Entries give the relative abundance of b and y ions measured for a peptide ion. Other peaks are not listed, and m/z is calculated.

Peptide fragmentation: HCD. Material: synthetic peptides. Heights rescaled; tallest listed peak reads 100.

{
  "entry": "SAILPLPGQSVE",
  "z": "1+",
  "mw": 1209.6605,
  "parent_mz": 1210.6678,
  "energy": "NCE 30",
  "moz": [159.0764,272.1605,385.2445,462.2195,482.2973,519.2409,595.3813,616.2937,729.3777,826.4305,877.5142,939.5146],
  "relInt": [2,20,6,2,9,1,4,100,2,22,2,6],
  "label": ["b2","b3","b4","y4","b5","y5","b6","y6","y7","y8","b9","y9"]
}

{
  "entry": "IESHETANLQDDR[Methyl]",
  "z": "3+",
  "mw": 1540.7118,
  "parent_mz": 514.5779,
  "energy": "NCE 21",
  "moz": [189.1346,243.1339,274.1272,304.1616,330.6692,349.1612,384.6798,387.6907,419.1885,441.7012,467.2249,498.2433,547.2471,562.2725,619.7860,650.2998,660.3311,697.3151,714.8211,768.3522,774.3741,882.3952,995.4792],
  "relInt": [3,8,14,17,28,2,5,10,81,36,2,45,100,11,2,18,24,6,15,22,11,74,18],
  "label": ["y1","b2","y4(2+)","y2","y5(2+)","b6(2+)","b7(2+)","y6(2+)","y3","b8(2+)","b4","b9(2+)","y4","b10(2+)","b11(2+)","y11(2+)","y5","b6","y12(2+)","b7","y6","b8","b9"]
}

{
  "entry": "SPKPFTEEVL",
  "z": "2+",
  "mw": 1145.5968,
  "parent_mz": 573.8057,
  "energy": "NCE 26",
  "moz": [132.1019,185.0921,231.1703,313.1870,394.2029,458.7242,508.2584,557.3082,658.3559,787.3985,834.4244,916.4411,1015.5095],
  "relInt": [11,1,15,4,6,49,8,3,6,16,2,100,21],
  "label": ["y1","b2","y2","b3","b7(2+)","b8(2+)","b9(2+)","b5","b6","b7","y7","b8","b9"]
}

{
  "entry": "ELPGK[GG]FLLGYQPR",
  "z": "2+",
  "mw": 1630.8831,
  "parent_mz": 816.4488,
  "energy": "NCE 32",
  "moz": [175.1190,243.1339,272.1717,400.2303,563.2936,618.3484,620.3151,639.3461,646.8591,695.3855,733.3992,751.9276,846.4832,993.5516,1235.6896,1292.7109,1389.7638],
  "relInt": [1,2,11,6,5,5,38,2,2,100,27,2,24,39,4,9,12],
  "label": ["y1","b2","y2","y3","y4","y9(2+)","y5","b5","y10(2+)","y11(2+)","y6","y12(2+)","y7","y8","y9","y10","y11"]
}

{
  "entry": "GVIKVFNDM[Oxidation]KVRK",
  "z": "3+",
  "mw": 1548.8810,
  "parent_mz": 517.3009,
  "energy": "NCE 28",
  "moz": [157.0972,339.2100,527.2791,576.8134,640.8608,697.4028,873.4828],
  "relInt": [12,62,25,88,100,75,25],
  "label": ["b2","y5(2+)","y8(2+)","y9(2+)","y10(2+)","y11(2+)","b8"]
}

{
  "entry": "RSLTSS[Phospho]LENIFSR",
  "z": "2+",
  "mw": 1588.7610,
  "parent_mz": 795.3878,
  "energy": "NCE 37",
  "moz": [175.1190,244.1404,262.1510,357.2245,409.2194,458.2722,522.3035,545.3042,636.3464,765.3890,878.4730,1068.4722],
  "relInt": [100,15,19,15,27,17,14,16,71,16,54,13],
  "label": ["y1","b2","y2","b3","y3","b4","y4","b5","y5","y6","y7","b9"]
}

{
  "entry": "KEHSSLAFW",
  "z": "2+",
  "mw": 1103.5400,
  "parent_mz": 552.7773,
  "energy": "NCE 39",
  "moz": [205.0972,258.1448,285.1375,341.6796,352.1656,377.1981,395.2037,450.7323,482.2358,569.2678,682.3519,753.3890,900.4574],
  "relInt": [100,7,2,7,32,16,10,1,4,6,10,27,7],
  "label": ["y1","b2","b5(2+)","b6(2+)","y2","b7(2+)","b3","b8(2+)","b4","b5","b6","b7","b8"]
}